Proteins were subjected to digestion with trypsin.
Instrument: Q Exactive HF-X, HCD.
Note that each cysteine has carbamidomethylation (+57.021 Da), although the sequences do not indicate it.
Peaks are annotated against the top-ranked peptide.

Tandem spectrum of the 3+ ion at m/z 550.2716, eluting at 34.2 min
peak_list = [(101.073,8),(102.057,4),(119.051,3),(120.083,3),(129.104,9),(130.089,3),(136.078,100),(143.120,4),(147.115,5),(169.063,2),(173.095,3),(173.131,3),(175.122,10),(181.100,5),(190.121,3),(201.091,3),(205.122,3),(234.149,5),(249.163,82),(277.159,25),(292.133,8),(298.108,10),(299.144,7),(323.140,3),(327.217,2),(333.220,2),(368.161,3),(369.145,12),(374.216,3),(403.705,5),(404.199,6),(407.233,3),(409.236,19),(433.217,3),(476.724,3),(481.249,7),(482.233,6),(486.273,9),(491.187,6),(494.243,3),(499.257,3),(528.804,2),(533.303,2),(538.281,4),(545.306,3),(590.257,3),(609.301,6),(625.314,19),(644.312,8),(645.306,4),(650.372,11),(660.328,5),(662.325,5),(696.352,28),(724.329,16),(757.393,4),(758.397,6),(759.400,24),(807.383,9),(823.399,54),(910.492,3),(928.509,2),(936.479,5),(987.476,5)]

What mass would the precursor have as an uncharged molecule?
1647.793 Da, i.e. (m/z − 1.00728) × 3.

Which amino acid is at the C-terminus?
The residue is arginine (R).

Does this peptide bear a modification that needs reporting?
Negative.

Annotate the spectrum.
175.122 y1 +R, 409.236 y3 +PH, 205.122 y3++, 538.281 y4 +E, 625.314 y5 +S, 696.352 y6 +A, 987.476 y8 +YQ, 494.243 y8++, 499.257 b5, 662.325 b6 +Y, 403.705 y7-H2O++, 404.199 y7-NH3++, 169.063 b2-NH3, 298.108 b3-NH3, 368.161 b4-H2O, 369.145 b4-NH3, 481.249 b5-H2O, 482.233 b5-NH3, 644.312 b6-H2O, 807.383 b7-H2O, 101.073 a1, 173.095 int EA-CO, 201.091 int EA, 292.133 int YQ, 102.057 immonium E, 136.078 immonium Y

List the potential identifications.
QGEALYYQASEPHR [firm]
Another precursor seems to contribute: YIVDM[Oxidation]EVSK, charge 2, m/z 550.28; its peaks: 147.115 y1, 234.149 y2, 277.159 b2, 333.220 y3, 609.301 y5, 724.329 y6, 823.399 y7, 936.479 y8